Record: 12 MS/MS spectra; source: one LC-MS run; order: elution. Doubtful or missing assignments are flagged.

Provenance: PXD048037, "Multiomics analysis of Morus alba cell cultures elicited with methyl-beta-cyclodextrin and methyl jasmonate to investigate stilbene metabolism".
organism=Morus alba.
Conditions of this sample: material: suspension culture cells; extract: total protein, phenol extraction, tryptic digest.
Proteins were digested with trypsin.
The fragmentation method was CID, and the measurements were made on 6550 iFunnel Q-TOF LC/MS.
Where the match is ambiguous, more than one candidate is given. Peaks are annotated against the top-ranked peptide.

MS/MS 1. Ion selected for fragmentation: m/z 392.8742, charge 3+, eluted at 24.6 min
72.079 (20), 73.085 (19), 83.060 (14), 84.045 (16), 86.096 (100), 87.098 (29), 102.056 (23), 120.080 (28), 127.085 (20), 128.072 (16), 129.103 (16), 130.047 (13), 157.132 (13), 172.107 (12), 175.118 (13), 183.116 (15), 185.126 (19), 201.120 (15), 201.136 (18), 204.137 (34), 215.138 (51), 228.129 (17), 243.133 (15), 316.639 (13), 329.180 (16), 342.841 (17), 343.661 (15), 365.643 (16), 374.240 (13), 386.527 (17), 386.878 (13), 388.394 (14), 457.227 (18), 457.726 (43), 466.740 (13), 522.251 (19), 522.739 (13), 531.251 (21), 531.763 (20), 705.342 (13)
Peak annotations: 204.137: y2 | 374.240: y4 | 185.126: b2 | 129.103: y1-H2O | 329.180: y6-NH3++ | 157.132: a2 | 84.045: immonium E-H2O | 86.096: immonium L/I | 102.056: immonium E
Proposed peptide: ALC[Carbamidomethyl]TGEK[Carbamyl]GIGK, very weak

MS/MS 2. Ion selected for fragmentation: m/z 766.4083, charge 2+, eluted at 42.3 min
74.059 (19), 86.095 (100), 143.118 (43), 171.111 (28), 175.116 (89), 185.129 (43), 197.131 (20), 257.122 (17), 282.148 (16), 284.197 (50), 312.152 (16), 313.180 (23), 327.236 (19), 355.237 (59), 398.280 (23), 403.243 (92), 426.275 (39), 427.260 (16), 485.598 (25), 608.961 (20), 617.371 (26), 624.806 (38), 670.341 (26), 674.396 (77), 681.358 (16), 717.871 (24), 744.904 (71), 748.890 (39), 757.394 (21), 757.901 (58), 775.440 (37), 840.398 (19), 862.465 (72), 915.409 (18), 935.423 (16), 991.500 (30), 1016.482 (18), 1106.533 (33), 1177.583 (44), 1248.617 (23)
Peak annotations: 175.116: y1 | 403.243: y3 | 617.371: y5 | 674.396: y6 | 775.440: y7 | 862.465: y8 | 991.500: y9 | 1106.533: y10 | 1177.583: y11 | 1248.617: y12 | 624.806: y12++ | 681.358: y13++ | 171.111: b2 | 284.197: b3 | 355.237: b4 | 426.275: b5 | 670.341: b7 | 1016.482: b11 | 840.398: b9-H2O | 143.118: a2 | 327.236: a4 | 757.394: prec-H2O++ | 757.901: prec-NH3++ | 185.129: internal LA | 74.059: immonium T | 86.095: immonium L/I
Proposed peptide: GILAADESTGTIGK[Carbamyl]R, moderate

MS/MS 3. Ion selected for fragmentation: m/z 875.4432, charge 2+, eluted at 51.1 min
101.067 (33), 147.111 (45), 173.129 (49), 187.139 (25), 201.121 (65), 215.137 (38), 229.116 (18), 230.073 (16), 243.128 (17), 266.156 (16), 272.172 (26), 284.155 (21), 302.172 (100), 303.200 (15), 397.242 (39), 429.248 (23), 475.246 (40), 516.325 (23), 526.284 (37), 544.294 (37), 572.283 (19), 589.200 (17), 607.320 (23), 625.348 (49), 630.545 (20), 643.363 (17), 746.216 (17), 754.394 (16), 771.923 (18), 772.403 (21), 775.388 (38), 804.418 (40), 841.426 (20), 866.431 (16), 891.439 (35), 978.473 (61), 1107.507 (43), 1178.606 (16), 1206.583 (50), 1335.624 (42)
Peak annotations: 147.111: y1 | 475.246: y4 | 804.418: y7 | 891.439: y8 | 978.473: y9 | 1107.507: y10 | 1206.583: y11 | 1335.624: y12 | 215.137: b2 | 302.172: b3 | 544.294: b5 | 643.363: b6 | 772.403: b7 | 284.155: b3-H2O | 397.242: b4-H2O | 526.284: b5-H2O | 625.348: b6-H2O | 754.394: b7-H2O | 841.426: b8-H2O | 866.431: prec-H2O++ | 173.129: internal IS-CO | 201.121: internal IS | 229.116: internal EV
Proposed peptide: TISLEVESSDTIDNVK, moderate

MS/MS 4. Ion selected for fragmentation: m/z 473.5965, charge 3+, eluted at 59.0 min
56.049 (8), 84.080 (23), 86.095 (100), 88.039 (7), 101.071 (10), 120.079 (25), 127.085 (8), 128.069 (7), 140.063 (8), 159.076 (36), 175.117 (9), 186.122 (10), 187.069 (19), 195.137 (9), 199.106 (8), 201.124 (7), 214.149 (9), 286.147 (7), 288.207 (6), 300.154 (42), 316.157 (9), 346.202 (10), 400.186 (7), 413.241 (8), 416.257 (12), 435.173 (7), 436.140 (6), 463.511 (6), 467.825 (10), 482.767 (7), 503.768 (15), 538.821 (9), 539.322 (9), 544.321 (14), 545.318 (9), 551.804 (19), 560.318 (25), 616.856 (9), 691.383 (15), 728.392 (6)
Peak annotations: 175.117: y1 | 503.768: y9++ | 560.318: y10++ | 616.856: y11++ | 187.069: b2 | 300.154: b3 | 413.241: b4 | 551.804: y10-NH3++ | 159.076: a2 | 86.095: immonium L/I | 88.039: immonium D
Proposed peptide: ADILDSALLRPGR plus a sodium ion in place of a proton (+21.982 Da), site not determined, weak

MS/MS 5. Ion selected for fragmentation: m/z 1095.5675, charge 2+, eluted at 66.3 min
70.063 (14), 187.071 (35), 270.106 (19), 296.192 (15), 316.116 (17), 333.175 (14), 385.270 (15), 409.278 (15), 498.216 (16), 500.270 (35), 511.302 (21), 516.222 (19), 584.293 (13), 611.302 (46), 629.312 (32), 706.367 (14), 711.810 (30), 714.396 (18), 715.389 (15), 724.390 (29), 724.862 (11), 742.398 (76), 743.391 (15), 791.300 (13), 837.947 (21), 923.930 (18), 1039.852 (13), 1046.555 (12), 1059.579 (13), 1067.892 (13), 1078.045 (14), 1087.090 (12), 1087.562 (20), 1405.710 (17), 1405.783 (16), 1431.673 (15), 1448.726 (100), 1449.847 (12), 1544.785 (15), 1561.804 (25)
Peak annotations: none
Proposed peptide: no peptide assigned

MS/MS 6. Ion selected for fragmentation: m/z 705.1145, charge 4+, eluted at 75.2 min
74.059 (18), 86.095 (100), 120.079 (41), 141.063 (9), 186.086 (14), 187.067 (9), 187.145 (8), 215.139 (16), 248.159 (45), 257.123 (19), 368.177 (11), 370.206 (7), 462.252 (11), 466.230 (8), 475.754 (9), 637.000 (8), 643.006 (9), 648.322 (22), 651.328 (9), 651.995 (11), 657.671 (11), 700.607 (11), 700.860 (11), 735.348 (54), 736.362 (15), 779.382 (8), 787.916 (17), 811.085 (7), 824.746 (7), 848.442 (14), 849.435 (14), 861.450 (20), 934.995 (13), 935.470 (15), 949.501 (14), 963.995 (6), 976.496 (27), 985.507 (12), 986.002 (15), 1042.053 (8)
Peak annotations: 74.059: y1++ | 248.159: y2 | 462.252: y4 | 648.322: y6 | 735.348: y7 | 368.177: y7++ | 848.442: y8 | 949.501: y9 | 736.362: y18+++ | 186.086: b2 | 257.123: b3 | 370.206: b4 | 787.916: b13++ | 861.450: b14++ | 934.995: b15++ | 985.507: b16++ | 1042.053: b17++ | 976.496: b16-H2O++ | 700.607: prec-H2O++++ | 700.860: prec-NH3++++ | 187.145: internal TL-CO | 215.139: internal TL | 86.095: immonium L/I | 120.079: immonium F | 986.002: b16++ isotope
Proposed peptide: ANALIQHEWRPK[Carbamyl]SFFTLSGEVDTK, moderate

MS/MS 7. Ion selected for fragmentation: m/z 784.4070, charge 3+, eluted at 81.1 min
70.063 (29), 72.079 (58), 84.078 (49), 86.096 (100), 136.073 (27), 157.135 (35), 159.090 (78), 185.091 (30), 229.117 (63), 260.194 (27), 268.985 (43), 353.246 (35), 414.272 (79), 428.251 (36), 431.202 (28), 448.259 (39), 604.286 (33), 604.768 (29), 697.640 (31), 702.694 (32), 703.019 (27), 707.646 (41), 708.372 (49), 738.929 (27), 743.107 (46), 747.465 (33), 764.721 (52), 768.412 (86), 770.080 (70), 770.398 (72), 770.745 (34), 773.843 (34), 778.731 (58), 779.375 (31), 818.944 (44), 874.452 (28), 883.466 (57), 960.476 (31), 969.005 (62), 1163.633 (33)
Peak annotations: 428.251: y8++ | 768.412: y14++ | 818.944: y15++ | 883.466: y16++ | 969.005: y17++ | 708.372: y18+++ | 229.117: b2 | 874.452: y16-H2O++ | 960.476: y17-NH3++ | 778.731: prec-NH3+++ | 70.063: immonium P | 72.079: immonium V | 86.096: immonium L/I | 159.090: immonium W
Proposed peptide: IDWK[Carbamyl]ETPEAHVFKADVPGLR, weak

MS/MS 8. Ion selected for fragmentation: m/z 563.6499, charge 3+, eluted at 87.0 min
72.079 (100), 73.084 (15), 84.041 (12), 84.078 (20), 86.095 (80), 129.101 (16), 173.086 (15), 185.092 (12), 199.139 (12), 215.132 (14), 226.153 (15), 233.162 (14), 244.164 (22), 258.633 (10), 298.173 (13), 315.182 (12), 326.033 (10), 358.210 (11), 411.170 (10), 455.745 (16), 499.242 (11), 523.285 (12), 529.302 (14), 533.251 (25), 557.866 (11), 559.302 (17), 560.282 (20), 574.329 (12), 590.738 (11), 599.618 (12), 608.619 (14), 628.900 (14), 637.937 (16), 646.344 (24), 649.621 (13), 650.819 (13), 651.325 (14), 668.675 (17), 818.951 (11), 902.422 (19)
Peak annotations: 533.251: y5 | 646.344: y6 | 559.302: b6 | 129.101: y1-H2O | 185.092: b2-H2O | 298.173: b3-H2O | 72.079: immonium V | 86.095: immonium L/I | 73.084: immonium V isotope
Proposed peptide: TTLTAAITK[Carbamyl]VLAEEGK, very weak

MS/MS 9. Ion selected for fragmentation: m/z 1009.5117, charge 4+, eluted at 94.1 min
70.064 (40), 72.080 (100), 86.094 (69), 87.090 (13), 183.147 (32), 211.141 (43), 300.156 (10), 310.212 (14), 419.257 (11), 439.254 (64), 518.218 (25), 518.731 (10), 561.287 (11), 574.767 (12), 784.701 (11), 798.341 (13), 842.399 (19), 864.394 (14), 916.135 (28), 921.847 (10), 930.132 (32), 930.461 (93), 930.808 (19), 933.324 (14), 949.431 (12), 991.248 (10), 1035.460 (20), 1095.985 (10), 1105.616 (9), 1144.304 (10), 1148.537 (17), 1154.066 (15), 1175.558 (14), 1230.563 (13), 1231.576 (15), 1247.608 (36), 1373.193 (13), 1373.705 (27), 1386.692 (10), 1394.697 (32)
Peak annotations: none
Proposed peptide: unidentified

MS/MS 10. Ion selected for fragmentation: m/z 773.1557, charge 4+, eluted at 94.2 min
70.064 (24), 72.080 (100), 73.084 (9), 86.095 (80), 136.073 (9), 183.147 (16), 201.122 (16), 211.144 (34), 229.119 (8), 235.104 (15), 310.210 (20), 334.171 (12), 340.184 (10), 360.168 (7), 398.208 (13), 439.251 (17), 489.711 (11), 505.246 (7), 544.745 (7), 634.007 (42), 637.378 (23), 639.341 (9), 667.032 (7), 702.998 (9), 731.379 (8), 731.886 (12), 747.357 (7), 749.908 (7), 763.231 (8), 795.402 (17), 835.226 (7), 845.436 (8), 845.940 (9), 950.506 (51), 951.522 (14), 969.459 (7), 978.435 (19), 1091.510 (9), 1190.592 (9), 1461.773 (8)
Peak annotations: 795.402: y7 | 398.208: y7++ | 505.246: y9++ | 1461.773: y13 | 731.379: y13++ | 845.436: y15++ | 950.506: y17++ | 634.007: y17+++ | 667.032: y18+++ | 235.104: b2 | 334.171: b3 | 978.435: b9 | 1091.510: b10 | 1190.592: b11 | 183.147: internal PI-CO | 201.122: internal VE-CO | 211.144: internal PI | 229.119: internal VE | 310.210: internal LVP | 340.184: internal PEI | 70.064: immonium P | 72.080: immonium V | 86.095: immonium L/I | 136.073: immonium Y | 73.084: immonium V isotope | 731.886: y13++ isotope | 845.940: y15++ isotope
Proposed peptide: YAVICQENGLVPIVEPEILVDGPHDIEK, strong
Precursor mass error: +4.7 ppm

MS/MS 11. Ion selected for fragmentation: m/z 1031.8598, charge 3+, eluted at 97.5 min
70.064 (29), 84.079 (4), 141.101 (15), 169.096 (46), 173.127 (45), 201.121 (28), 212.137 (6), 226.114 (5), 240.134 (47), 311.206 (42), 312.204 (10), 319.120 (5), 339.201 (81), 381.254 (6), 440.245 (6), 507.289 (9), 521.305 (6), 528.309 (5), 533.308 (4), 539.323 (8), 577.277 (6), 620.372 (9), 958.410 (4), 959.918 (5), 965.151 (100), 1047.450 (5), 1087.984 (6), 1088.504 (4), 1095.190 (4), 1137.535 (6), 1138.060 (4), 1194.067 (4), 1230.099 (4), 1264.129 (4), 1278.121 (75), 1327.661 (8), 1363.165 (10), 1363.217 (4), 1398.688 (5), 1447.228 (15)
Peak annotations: 577.277: y5 | 1087.984: y20++ | 1137.535: y21++ | 1194.067: y22++ | 1278.121: y24++ | 1327.661: y25++ | 1363.165: y26++ | 1398.688: y27++ | 1447.228: y28++ | 965.151: y28+++ | 201.121: b2 | 440.245: b5 | 539.323: b6 | 521.305: b6-H2O | 173.127: a2 | 240.134: internal PAA | 339.201: internal VPAA | 507.289: internal PAAVPA | 70.064: immonium P
Proposed peptide: TVPAAVPAIVFLSGGQSEEEATLNLNAMNK, carrying a sodium ion in place of a proton (+21.982 Da) at an undetermined site, weak

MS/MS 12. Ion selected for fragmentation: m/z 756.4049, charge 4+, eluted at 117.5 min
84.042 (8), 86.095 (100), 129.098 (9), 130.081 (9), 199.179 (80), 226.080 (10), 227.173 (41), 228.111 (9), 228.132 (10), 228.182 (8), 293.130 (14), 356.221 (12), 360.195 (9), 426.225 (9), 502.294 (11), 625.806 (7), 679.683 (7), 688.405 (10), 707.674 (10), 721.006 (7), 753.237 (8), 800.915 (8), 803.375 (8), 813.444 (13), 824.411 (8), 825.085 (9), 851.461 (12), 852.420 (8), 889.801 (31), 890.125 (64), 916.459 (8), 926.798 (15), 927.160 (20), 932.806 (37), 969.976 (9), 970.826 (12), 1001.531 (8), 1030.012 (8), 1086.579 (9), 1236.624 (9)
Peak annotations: 502.294: y4 | 688.405: y6 | 851.461: y7 | 227.173: b2 | 356.221: b3 | 199.179: a2 | 86.095: immonium L/I
Proposed peptide: LLEPVYLVEIQAPEQALGGIYSVLNQK plus a potassium ion in place of a proton (+37.956 Da), site not determined, weak